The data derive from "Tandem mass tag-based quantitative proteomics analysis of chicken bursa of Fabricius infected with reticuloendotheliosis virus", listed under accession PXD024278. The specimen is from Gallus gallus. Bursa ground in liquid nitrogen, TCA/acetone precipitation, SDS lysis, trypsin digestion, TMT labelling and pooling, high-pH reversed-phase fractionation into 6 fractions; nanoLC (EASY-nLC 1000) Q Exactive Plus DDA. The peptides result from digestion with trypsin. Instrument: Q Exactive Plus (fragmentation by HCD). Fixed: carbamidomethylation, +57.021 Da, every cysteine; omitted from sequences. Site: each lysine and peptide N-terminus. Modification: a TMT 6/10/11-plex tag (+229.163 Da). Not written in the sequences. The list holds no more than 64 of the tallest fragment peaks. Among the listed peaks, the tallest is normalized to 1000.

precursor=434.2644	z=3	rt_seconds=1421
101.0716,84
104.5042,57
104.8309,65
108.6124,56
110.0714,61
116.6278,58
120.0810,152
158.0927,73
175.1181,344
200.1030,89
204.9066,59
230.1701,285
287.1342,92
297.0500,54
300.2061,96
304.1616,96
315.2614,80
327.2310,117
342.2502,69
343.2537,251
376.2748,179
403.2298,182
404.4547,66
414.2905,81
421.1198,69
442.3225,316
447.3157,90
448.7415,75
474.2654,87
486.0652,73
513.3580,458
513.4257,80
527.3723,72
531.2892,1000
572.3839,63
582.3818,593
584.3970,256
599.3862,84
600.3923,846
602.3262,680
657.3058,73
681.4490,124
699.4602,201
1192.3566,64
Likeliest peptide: LVASVAGAVER
Assignment confidence: 0.99
PTMs: only the fixed ones
Formula: C54[13C]4H102N15[15N]O17
Error: +0.0 ppm
Intensity explained: 72%
Cleavages seen: 10 of 10
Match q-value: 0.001
What each peak is: 158.0927 (y1-NH3+) | 175.1181 (y1+) | 200.1030 (int. AGA) | 230.1701 (whole tag) | 287.1342 (y2-NH3+) | 304.1616 (y2+) | 315.2614 (a1+) | 343.2537 (b1+) | 403.2298 (y3+) | 442.3225 (b2+) | 474.2654 (y4+) | 513.3580 (b3+) | 531.2892 (y5+) | 582.3818 (b4-H2O+) | 600.3923 (b4+) | 602.3262 (y6+) | 681.4490 (b5-H2O+) | 699.4602 (b5+)